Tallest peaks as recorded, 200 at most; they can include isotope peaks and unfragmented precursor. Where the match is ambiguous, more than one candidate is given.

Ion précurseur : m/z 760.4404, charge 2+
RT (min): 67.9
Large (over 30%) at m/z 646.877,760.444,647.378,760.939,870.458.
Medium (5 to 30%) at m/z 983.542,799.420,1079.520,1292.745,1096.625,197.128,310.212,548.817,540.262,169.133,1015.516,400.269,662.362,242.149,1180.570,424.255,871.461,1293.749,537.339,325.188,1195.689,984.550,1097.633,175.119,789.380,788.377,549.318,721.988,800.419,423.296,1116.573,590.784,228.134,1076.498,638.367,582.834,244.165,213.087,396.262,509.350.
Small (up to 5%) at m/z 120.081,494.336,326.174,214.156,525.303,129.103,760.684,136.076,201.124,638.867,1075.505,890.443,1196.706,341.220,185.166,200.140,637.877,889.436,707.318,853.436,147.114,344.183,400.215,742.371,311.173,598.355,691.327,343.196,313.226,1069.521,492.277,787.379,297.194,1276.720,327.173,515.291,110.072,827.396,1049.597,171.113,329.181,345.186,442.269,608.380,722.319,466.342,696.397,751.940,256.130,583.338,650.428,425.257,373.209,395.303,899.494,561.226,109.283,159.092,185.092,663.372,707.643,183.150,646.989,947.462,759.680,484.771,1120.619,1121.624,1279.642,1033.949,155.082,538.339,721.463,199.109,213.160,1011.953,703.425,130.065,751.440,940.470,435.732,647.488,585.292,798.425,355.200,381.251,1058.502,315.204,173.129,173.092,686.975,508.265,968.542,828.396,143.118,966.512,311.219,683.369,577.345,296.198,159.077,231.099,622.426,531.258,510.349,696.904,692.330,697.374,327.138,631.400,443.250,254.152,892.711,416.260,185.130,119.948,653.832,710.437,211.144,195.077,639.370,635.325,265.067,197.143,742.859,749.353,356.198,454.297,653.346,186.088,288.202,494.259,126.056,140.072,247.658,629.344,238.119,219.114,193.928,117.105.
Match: GGIPVLLAHFDRPK (secure, 99%)
Modified residues: none
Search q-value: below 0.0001
Protein match: Phosphoglycerate kinase (pgk, A1B3B8)
Location: 52-65
Taxon: Paracoccus denitrificans
Fragment ions: 110.07 (H immonium); 120.08 (F immonium); 129.10 (y1-18); 143.12 (int(GI-28)); 147.11 (y1); 169.13 (int(PV-28)); 171.11 (int(GI)); 183.15 (int(IP-28)); 185.13 (int(LA)); 185.17 (int(VL-28)); 197.13 (int(PV)); 200.14 (a3); 211.14 (int(IP)); 213.16 (int(VL)); 228.13 (b3); 244.17 (y2); 297.19 (a4); 310.21 (int(IPV)); 311.22 (int(IPV) M+1); 325.19 (b4); 396.26 (a5); 400.27 (y3); 423.30 (int(IPVL)); 424.26 (b5); 425.26 (b5 M+1); 435.73 (y7(2+)); 492.28 (y8(2+)); 494.34 (int(PVLLA)); 515.29 (y4); 537.34 (b6); 538.34 (b6 M+1); 548.82 (y9(2+)); 549.32 (y9(2+) M+1); 598.36 (y10(2+)); 622.43 (a7); 637.88 (y11-18(2+)); 638.37 (y11-17(2+)); 638.87 (y11-17(2+) M+1); 639.37 (y11-17(2+) M+2); 646.88 (y11(2+)); 647.38 (y11(2+) M+1); 650.43 (b7); 662.36 (y5); 663.37 (y5 M+1); 703.43 (y12(2+)); 721.46 (b8); 751.44 (prec-18(2+)); 751.94 (prec-18(2+) M+1); 760.44 (prec(2+)); 760.94 (prec(2+) M+1); 799.42 (y6); 800.42 (y6 M+1); 853.44 (y7-17); 870.46 (y7); 871.46 (y7 M+1); 966.51 (y8-17); 983.54 (y8); 984.55 (y8 M+1); 1096.63 (y9); 1097.63 (y9 M+1); 1120.62 (b11); 1121.62 (b11 M+1); 1195.69 (y10); 1276.72 (b12); 1292.75 (y11); 1293.75 (y11 M+1)

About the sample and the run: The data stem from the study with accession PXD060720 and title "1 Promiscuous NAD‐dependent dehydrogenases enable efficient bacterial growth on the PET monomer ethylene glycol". Origin (species): Paracoccus denitrificans SD1. Recorded for this sample: material: cells. The protein sample was treated with trypsin for digestion. Instrument used: Orbitrap Exploris 480. Fragmentation used: HCD.